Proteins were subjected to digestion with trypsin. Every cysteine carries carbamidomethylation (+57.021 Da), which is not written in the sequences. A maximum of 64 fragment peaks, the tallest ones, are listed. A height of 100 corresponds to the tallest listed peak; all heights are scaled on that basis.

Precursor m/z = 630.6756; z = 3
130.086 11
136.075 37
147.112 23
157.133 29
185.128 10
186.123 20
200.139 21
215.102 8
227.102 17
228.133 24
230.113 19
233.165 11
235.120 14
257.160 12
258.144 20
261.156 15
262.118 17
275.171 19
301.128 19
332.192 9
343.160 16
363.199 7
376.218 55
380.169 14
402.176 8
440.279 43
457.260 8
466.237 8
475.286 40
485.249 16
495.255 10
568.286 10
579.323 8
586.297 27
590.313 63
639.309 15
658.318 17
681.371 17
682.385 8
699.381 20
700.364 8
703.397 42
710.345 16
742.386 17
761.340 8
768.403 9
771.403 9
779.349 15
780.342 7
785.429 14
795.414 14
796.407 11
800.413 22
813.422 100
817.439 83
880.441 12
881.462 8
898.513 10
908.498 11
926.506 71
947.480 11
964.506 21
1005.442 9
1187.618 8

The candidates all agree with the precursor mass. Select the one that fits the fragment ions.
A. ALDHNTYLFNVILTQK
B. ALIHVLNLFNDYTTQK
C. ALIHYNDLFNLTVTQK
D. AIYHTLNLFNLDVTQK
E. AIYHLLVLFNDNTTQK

Which one? D, AIYHTLNLFNLDVTQK. A count of matched b and y ions gives 4 for A, 4 for B, 5 for C, 15 for D and 7 for E.

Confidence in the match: firm, 99%
Marked peaks:
813.422 → b7
817.439 → y7
926.506 → b8
590.313 → y5
376.218 → y3
703.397 → y6
475.286 → y4
136.075 → immonium Y
157.133 → a2
586.297 → b5
228.133 → internal LN
147.112 → y1
800.413 → y7-NH3
964.506 → y8
200.139 → internal LN-CO
699.381 → b6
258.144 → y2-NH3
275.171 → y2
301.128 → internal YH
230.113 → internal TQ
262.118 → internal FN
681.371 → b6-H2O
485.249 → b4
343.160 → internal NLD
785.429 → a7
795.414 → b7-H2O
257.160 → y2-H2O
130.086 → y1-NH3
908.498 → b8-H2O
947.480 → y8-NH3
898.513 → a8
568.286 → b5-H2O
185.128 → b2
402.176 → internal YHT
466.237 → internal HTLN
215.102 → internal DV
1187.618 → b10